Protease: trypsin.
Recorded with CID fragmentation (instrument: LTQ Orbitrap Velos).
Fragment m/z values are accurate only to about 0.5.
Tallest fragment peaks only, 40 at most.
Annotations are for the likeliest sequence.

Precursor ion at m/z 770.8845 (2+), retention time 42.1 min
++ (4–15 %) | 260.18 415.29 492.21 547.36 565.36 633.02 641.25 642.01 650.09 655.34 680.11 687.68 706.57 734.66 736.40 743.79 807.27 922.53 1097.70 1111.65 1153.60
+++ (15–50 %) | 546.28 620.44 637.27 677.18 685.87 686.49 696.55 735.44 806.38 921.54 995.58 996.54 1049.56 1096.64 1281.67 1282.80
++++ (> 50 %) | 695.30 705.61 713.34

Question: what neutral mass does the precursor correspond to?
Take the m/z, subtract 1.00728, multiply what remains by 2, and you get 1539.754 Da.

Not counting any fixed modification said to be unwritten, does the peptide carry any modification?
None.

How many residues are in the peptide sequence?
Number of residues: 14.

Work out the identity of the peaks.
y(2) 260.18; y(5) 546.28; y(7) 806.38; y(8) 921.54; y(9) 1049.56; y(12)++ 685.87; b(5) 492.21; b(6) 620.44; b(7) 735.44; b(9) 995.58; b(10) 1096.64; b(11) 1153.60; b(12) 1281.67; b(13)++ 705.61; b(13)-H2O++ 696.55; y(5) 13C 547.36; b(7) 13C 736.40; y(7) 13C 807.27; y(8) 13C 922.53; b(9) 13C 996.54; b(10) 13C 1097.70; b(12) 13C 1282.80

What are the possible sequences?
AVTGYKDPYTGQQI (99%)

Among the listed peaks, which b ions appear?
b5, b6, b7, b9, b10, b11, b12 and b13.

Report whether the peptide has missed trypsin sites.
No cut occurred after K6, so the count is 1.